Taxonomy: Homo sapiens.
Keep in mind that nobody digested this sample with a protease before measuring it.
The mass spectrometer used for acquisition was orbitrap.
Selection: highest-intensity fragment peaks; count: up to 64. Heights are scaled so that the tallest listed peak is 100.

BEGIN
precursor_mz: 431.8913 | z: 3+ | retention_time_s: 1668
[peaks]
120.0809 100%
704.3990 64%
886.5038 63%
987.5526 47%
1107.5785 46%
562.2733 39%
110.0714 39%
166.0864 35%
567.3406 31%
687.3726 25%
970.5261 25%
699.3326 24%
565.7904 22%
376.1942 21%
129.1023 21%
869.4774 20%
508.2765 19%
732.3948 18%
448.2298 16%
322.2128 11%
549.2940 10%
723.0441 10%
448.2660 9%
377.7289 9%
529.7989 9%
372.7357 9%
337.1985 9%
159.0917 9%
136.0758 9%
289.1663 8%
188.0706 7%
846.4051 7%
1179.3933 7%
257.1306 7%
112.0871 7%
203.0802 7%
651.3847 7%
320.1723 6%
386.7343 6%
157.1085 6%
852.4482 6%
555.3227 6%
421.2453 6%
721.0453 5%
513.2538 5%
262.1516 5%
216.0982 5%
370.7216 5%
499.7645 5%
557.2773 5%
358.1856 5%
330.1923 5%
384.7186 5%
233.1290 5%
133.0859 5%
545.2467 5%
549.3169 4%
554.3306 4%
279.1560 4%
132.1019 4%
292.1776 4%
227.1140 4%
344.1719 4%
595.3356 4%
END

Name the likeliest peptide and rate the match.
RYKFHNSRW
ID confidence: 99%

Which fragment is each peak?
110.0714 imm H, 112.0871 imm R-NH3, 120.0809 imm F, 136.0758 imm Y, 159.0917 imm W, 289.1663 b4-H2O++, 292.1776 a2, 320.1723 b2, 344.1719 y2-NH3, 358.1856 b5-NH3++, 448.2298 y3, 448.2660 b3, 545.2467 y4-NH3, 562.2733 y4, 567.3406 a4, 595.3356 b4, 699.3326 y5, 704.3990 a5, 732.3948 b5, 846.4051 y6

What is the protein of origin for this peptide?
T-box transcription factor TBX3 (TBX3, O15119), residues 162 to 170; the same sequence is also encoded elsewhere (other genes: 1).

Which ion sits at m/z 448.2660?
Assignment for m/z 448.2660: b3, i.e. the first 3 residues (RYK), charge 1+.

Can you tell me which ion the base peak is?
m/z 120.0809 is assigned as imm F, that is, the immonium ion of phenylalanine.

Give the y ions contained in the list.
y3, y4, y5 and y6.